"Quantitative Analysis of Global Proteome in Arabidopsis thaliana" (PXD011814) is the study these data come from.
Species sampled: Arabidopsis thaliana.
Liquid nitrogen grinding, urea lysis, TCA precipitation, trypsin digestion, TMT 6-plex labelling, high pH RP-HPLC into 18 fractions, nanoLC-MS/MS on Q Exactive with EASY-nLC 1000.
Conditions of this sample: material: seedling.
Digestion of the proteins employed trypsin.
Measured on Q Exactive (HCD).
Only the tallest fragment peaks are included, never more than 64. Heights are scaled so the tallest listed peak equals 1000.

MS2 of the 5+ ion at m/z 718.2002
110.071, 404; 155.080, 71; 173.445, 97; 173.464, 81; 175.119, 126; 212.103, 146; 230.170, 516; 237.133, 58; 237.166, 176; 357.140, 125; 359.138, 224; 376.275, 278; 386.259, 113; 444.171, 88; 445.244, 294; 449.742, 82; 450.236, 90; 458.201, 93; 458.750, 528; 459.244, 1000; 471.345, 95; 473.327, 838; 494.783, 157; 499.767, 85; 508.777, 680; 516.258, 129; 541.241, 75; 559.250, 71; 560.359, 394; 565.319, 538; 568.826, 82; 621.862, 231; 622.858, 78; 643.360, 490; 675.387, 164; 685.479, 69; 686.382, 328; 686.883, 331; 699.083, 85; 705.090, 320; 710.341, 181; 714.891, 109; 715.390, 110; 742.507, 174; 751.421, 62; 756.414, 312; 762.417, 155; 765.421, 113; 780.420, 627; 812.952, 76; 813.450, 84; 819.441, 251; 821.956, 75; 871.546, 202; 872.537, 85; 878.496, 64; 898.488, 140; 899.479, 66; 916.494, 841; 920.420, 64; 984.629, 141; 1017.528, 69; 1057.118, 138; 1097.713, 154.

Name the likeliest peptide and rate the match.
[TMT6plex]-ALNDHHVLLEGTLLK[TMT6plex]PNM[Oxidation]VTPGSDSPK[TMT6plex]
Match probability: 0.99

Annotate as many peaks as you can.
imm(H) 110.071
int. PG 155.080
int. PN 212.103
whole tag 230.170
int. HV 237.133
y2++ 237.166
int. PGSD 357.140
int. PNM[Oxidation] 359.138
y1 376.275
int. PGSDS 444.171
y7-H2O++ 449.742
b6-H2O++ 450.236
y7++ 458.750
b6++ 459.244
int. LK[TMT6plex] 471.345
y2 473.327
b7-H2O++ 499.767
b7++ 508.777
int. PNM[Oxidation]VT 559.250
y3 560.359
b8++ 565.319
b9++ 621.862
b4 643.360
y4 675.387
int. TLLK[TMT6plex] 685.479
b10++ 686.382
b10++ isotope 686.883
b15+++ 705.090
b11++ 714.891
b11++ isotope 715.390
b12-H2O++ 756.414
y5 762.417
b12++ 765.421
b5 780.420
b13-H2O++ 812.952
b13-NH3++ 813.450
y6 819.441
b13++ 821.956
b14++ 878.496
y7-H2O 898.488
y7 916.494
b15++ 1057.118

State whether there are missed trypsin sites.
There are none.